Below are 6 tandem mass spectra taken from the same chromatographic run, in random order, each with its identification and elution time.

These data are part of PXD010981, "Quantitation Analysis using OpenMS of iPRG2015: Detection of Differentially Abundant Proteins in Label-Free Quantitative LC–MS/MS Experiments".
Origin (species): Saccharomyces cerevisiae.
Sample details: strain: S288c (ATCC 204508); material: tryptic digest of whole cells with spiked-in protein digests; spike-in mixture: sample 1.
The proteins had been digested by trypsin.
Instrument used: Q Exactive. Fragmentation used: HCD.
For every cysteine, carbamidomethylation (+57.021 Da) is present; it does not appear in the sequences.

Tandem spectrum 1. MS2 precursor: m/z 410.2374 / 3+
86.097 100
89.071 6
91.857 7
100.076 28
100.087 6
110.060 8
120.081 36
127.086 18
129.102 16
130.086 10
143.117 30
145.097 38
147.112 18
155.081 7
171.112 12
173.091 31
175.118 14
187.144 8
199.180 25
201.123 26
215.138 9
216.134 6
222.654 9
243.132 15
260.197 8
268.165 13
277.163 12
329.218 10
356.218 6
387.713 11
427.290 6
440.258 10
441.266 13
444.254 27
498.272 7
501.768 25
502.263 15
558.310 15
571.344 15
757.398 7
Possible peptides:
  ILDISAGDLRR - very high, 99%
Peak identities:
86.097 100 immonium L/I
89.071 6 n/a
91.857 7 n/a
100.076 28 n/a
100.087 6 n/a
110.060 8 n/a
120.081 36 n/a
127.086 18 n/a
129.102 16 n/a
130.086 10 n/a
143.117 30 n/a
145.097 38 n/a
147.112 18 n/a
155.081 7 n/a
171.112 12 n/a
173.091 31 n/a
175.118 14 y1
187.144 8 n/a
199.180 25 a2
201.123 26 n/a
215.138 9 n/a
216.134 6 n/a
222.654 9 y3²⁺
243.132 15 n/a
260.197 8 n/a
268.165 13 n/a
277.163 12 n/a
329.218 10 n/a
356.218 6 n/a
387.713 11 y7²⁺
427.290 6 n/a
440.258 10 n/a
441.266 13 n/a
444.254 27 y8²⁺
498.272 7 n/a
501.768 25 y9²⁺
502.263 15 n/a
558.310 15 y10²⁺
571.344 15 n/a
757.398 7 y7-NH3
Elution time: 60.7 minutes

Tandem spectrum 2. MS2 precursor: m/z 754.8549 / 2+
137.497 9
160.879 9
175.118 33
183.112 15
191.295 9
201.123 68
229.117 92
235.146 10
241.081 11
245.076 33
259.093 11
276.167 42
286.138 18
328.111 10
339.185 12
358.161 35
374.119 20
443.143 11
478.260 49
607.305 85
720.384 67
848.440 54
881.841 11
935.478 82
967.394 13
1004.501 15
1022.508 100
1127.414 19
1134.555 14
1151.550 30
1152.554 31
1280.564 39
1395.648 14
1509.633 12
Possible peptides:
  LDEESSQLETTTR - very high, 99%
Peak identities:
137.497 9 n/a
160.879 9 n/a
175.118 33 y1
183.112 15 n/a
191.295 9 n/a
201.123 68 a2
229.117 92 b2
235.146 10 n/a
241.081 11 EE-H2O internal
245.076 33 DE internal
259.093 11 EE internal
276.167 42 y2
286.138 18 n/a
328.111 10 n/a
339.185 12 n/a
358.161 35 b3
374.119 20 DEE internal
443.143 11 n/a
478.260 49 y4
607.305 85 y5
720.384 67 y6
848.440 54 y7
881.841 11 n/a
935.478 82 y8
967.394 13 n/a
1004.501 15 y9-H2O
1022.508 100 y9
1127.414 19 n/a
1134.555 14 n/a
1151.550 30 y10
1152.554 31 y10 iso1
1280.564 39 n/a
1395.648 14 n/a
1509.633 12 n/a
Elution time: 39.8 minutes

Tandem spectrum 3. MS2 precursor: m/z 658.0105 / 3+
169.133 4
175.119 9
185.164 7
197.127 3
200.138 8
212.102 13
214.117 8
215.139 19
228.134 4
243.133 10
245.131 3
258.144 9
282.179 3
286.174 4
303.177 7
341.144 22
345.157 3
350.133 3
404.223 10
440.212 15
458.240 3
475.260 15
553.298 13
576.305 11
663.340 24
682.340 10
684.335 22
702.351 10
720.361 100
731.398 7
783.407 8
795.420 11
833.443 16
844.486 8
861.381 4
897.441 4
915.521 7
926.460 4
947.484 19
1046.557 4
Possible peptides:
  LEPNEVLMVNIGSTATGAR - very high, 99%
Peak identities:
169.133 4 n/a
175.119 9 y1
185.164 7 n/a
197.127 3 n/a
200.138 8 NI-CO internal
212.102 13 PN internal
214.117 8 VN internal
215.139 19 a2
228.134 4 NI internal
243.133 10 b2
245.131 3 LM internal
258.144 9 IGS internal
282.179 3 n/a
286.174 4 n/a
303.177 7 y3
341.144 22 EPN internal
345.157 3 MVN internal
350.133 3 n/a
404.223 10 y4
440.212 15 PNEV internal
458.240 3 LMVN internal
475.260 15 y5
553.298 13 PNEVL internal
576.305 11 y6
663.340 24 y7
682.340 10 b6
684.335 22 PNEVLM internal
702.351 10 y8-H2O
720.361 100 y8
731.398 7 n/a
783.407 8 n/a
795.420 11 b7
833.443 16 y9
844.486 8 n/a
861.381 4 n/a
897.441 4 n/a
915.521 7 n/a
926.460 4 b8
947.484 19 y10
1046.557 4 y11
Elution time: 86.4 minutes

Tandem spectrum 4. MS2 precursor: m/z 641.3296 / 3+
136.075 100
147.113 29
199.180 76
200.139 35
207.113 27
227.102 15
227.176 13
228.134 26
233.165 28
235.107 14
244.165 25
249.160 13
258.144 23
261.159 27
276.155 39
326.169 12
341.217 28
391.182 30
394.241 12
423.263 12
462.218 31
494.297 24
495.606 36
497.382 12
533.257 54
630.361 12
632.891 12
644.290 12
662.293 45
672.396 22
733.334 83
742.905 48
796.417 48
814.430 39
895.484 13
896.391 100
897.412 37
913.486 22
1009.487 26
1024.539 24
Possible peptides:
  QVLVASSEVLYAEAADEK - very high, 99%
Peak identities:
136.075 100 immonium Y
147.113 29 y1
199.180 76 n/a
200.139 35 a2
207.113 27 YA-CO internal
227.102 15 n/a
227.176 13 n/a
228.134 26 b2
233.165 28 n/a
235.107 14 YA internal
244.165 25 n/a
249.160 13 n/a
258.144 23 y2-H2O
261.159 27 n/a
276.155 39 y2
326.169 12 n/a
341.217 28 b3
391.182 30 y3
394.241 12 n/a
423.263 12 b4-NH3
462.218 31 y4
494.297 24 b5-NH3
495.606 36 n/a
497.382 12 n/a
533.257 54 y5
630.361 12 n/a
632.891 12 n/a
644.290 12 y6-H2O
662.293 45 y6
672.396 22 n/a
733.334 83 y7
742.905 48 n/a
796.417 48 b8-H2O
814.430 39 b8
895.484 13 b9-H2O
896.391 100 y8
897.412 37 n/a
913.486 22 n/a
1009.487 26 y9
1024.539 24 n/a
Elution time: 79.2 minutes

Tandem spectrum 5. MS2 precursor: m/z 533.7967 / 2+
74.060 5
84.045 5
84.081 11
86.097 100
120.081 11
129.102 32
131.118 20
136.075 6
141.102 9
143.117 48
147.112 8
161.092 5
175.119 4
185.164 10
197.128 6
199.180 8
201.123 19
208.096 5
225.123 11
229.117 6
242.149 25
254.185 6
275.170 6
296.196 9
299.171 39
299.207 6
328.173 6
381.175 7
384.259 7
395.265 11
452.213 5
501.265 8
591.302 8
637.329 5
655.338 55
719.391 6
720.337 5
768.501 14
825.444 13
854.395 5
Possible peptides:
  LQGLPGPEAGK - very high, 99%
Peak identities:
74.060 5 n/a
84.045 5 immonium E-H2O
84.081 11 immonium K-NH3
86.097 100 immonium L/I
120.081 11 n/a
129.102 32 y1-H2O
131.118 20 n/a
136.075 6 n/a
141.102 9 n/a
143.117 48 n/a
147.112 8 y1
161.092 5 n/a
175.119 4 n/a
185.164 10 n/a
197.128 6 n/a
199.180 8 n/a
201.123 19 n/a
208.096 5 n/a
225.123 11 b2-NH3
229.117 6 n/a
242.149 25 b2
254.185 6 n/a
275.170 6 y3
296.196 9 n/a
299.171 39 b3
299.207 6 n/a
328.173 6 y7²⁺
381.175 7 PGPE internal
384.259 7 n/a
395.265 11 n/a
452.213 5 PGPEA internal
501.265 8 y5
591.302 8 n/a
637.329 5 y7-H2O
655.338 55 y7
719.391 6 n/a
720.337 5 n/a
768.501 14 n/a
825.444 13 y9
854.395 5 n/a
Elution time: 47.7 minutes

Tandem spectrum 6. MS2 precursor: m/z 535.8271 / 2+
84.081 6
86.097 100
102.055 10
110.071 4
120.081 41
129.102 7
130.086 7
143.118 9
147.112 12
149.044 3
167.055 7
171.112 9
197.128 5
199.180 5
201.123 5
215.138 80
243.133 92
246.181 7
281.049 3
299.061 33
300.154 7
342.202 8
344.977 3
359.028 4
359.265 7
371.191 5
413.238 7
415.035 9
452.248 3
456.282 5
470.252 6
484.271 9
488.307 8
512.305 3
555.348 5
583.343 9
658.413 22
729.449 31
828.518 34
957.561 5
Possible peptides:
  LEVAGIELVK - very high, 99%
Peak identities:
84.081 6 immonium K-NH3
86.097 100 immonium L/I
102.055 10 immonium E
110.071 4 n/a
120.081 41 n/a
129.102 7 y1-H2O
130.086 7 y1-NH3
143.118 9 VA-CO internal
147.112 12 y1
149.044 3 n/a
167.055 7 n/a
171.112 9 VA internal
197.128 5 n/a
199.180 5 n/a
201.123 5 n/a
215.138 80 a2
243.133 92 b2
246.181 7 y2
281.049 3 n/a
299.061 33 n/a
300.154 7 EVA internal
342.202 8 b3
344.977 3 n/a
359.028 4 n/a
359.265 7 y3
371.191 5 AGIE internal
413.238 7 b4
415.035 9 n/a
452.248 3 b5-H2O
456.282 5 n/a
470.252 6 n/a
484.271 9 n/a
488.307 8 y4
512.305 3 n/a
555.348 5 a6
583.343 9 b6
658.413 22 y6
729.449 31 y7
828.518 34 y8
957.561 5 y9
Elution time: 82.5 minutes